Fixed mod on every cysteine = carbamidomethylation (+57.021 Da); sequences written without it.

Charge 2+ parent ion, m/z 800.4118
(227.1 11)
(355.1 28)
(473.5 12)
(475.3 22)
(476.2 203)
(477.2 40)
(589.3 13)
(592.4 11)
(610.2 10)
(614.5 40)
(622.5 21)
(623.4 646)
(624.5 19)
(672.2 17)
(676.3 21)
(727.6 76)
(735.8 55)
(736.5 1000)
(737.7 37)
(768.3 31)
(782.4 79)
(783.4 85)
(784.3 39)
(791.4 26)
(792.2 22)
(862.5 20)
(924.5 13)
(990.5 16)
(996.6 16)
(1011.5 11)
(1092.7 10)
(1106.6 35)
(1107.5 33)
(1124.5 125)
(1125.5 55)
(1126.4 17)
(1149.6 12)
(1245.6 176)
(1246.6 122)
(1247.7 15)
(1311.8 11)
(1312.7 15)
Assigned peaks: 476.2 (y4) | 589.3 (y5) | 676.3 (y6) | 862.5 (y8) | 1245.6 (y12) | 623.4 (y12^2+) | 736.5 (y14^2+) | 355.1 (b4) | 610.2 (b7) | 1124.5 (b12) | 614.5 (y12-18^2+) | 791.4 (prec-18^2+) | 477.2 (y4 isotope) | 1125.5 (b12 isotope) | 1246.6 (y12 isotope)
Call: GAPEPGTQDASIPVEK[Label:2H(4)]
Confidence: 90%
Alternative assignments: nothing close
Mods: a SILAC label on K16
Molecular formula: C68H106[2H]4N18O26
Monoisotopic mass: 1598.8090 Da
Precursor mass error: +0.0 ppm
Backbone bonds with an ion: 7 of 15
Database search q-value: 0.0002
Order not shown by the fragments: G1-A2, P3-E4, P5-T7, D9-A10, P13-K16

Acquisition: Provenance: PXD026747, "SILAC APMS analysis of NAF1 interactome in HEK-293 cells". Organism(s): Homo sapiens. Experimental condition: strain: Flp-In T-REx 293; material: cells; time: 3 h induction. Proteins were cut into peptides with trypsin. Run on LTQ Orbitrap Elite. Expect fragment mass errors of up to 0.5 m/z.